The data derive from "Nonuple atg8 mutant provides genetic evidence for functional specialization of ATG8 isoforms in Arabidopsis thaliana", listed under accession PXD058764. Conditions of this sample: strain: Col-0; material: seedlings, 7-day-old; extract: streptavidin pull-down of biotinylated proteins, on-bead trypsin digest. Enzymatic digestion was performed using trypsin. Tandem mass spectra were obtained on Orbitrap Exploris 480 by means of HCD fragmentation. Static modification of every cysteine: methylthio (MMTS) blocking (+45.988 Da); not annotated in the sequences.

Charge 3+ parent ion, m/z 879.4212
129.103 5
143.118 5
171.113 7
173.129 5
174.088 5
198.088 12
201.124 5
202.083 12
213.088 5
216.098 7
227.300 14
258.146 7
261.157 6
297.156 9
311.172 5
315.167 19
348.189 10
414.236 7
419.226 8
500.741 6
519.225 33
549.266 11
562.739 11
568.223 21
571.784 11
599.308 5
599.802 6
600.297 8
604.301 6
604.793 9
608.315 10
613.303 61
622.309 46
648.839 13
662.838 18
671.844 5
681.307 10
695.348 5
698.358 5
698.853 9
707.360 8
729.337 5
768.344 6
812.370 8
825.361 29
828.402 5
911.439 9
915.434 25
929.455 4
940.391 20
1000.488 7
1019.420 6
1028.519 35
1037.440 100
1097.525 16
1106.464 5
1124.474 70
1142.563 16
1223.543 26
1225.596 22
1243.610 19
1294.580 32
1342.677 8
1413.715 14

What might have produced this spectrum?
NSLVGHSGYLNTVAVSPDGSLCASGGK
Assignment confidence: 99%

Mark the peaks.
y1-H2O+	129.103
int. VA-CO	143.118
int. VA	171.113
int. SL-CO	173.129
a2+	174.088
int. NT-H2O	198.088
int. SL	201.124
b2+	202.083
int. PD	213.088
int. NT	216.098
int. AVS	258.146
y3+	261.157
b3-H2O+	297.156
b3+	315.167
y4+	348.189
b4+	414.236
y5+	419.226
y11++	519.225
y12++	562.739
y6+	568.223
b11++	571.784
b6+	608.315
b12-H2O++	613.303
b12++	622.309
b13-H2O++	662.838
b13++	671.844
y7+	681.307
b7+	695.348
b14-H2O++	698.358
b14-NH3++	698.853
b14++	707.360
y8+	768.344
y9+	825.361
b9+	915.434
y10+	940.391
b10+	1028.519
y11+	1037.440
y12-H2O+	1106.464
y12+	1124.474
b11+	1142.563
y13+	1223.543
b12-H2O+	1225.596
b12+	1243.610
y14+	1294.580
b13+	1342.677
b14+	1413.715

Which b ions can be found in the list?
b2, b3, b4, b6, b7, b9, b10, b11, b12, b13 and b14.

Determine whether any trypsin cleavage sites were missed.
Missed sites: 0.

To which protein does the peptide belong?
Small ribosomal subunit protein RACK1x (RACK1C, Q9LV28), residues 187 to 213; number of other genes with the same peptide: 2.